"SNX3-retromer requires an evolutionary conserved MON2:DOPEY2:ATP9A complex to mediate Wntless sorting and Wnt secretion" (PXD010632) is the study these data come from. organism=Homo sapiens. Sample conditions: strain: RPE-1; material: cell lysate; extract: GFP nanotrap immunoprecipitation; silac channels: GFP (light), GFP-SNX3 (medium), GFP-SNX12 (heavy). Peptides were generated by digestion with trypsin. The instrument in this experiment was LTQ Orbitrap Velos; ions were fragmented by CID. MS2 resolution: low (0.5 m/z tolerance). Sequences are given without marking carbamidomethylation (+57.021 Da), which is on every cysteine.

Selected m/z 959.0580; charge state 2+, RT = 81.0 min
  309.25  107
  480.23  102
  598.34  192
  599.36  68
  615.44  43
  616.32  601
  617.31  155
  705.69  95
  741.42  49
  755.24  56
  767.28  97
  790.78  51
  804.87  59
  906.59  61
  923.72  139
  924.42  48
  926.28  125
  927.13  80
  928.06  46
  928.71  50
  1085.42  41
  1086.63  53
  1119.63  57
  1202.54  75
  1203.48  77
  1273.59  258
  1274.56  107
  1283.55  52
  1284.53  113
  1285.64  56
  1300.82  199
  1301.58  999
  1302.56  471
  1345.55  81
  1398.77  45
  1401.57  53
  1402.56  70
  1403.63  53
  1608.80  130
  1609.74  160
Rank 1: NELER[Label:13C(6)15N(4)]DSK[Label:13C(6)15N(2)]IVVPPLPGK[Label:13C(6)15N(2)]
ID confidence: very likely, 85%
Next best: another sequence or form (long shot, 15%)
Mods: a heavy SILAC label on R5, a heavy SILAC label on K8 and a heavy SILAC label on K17
Monoisotopic mass: 1916.0941 Da
Cleavages seen: 5 of 16
Protein: Sorting nexin-12 (SNX12, Q9UMY4)
Residues: 80-96
Protein's organism: Homo sapiens
Peak identities:
  309.25  107 "y3+"
  480.23  102 "?"
  598.34  192 "y6-H2O+"
  599.36  68 "?"
  615.44  43 "?"
  616.32  601 "y6+"
  617.31  155 "y6+ M+1"
  705.69  95 "?"
  741.42  49 "?"
  755.24  56 "?"
  767.28  97 "b6+"
  790.78  51 "?"
  804.87  59 "b14++"
  906.59  61 "?"
  923.72  139 "?"
  924.42  48 "?"
  926.28  125 "?"
  927.13  80 "?"
  928.06  46 "?"
  928.71  50 "?"
  1085.42  41 "b9-H2O+"
  1086.63  53 "?"
  1119.63  57 "?"
  1202.54  75 "b10+"
  1203.48  77 "?"
  1273.59  258 "a11+"
  1274.56  107 "?"
  1283.55  52 "b11-H2O+"
  1284.53  113 "b11-NH3+"
  1285.64  56 "b11-NH3+ M+1"
  1300.82  199 "?"
  1301.58  999 "b11+"
  1302.56  471 "b11+ M+1"
  1345.55  81 "?"
  1398.77  45 "b12+"
  1401.57  53 "?"
  1402.56  70 "?"
  1403.63  53 "?"
  1608.80  130 "b14+"
  1609.74  160 "b14+ M+1"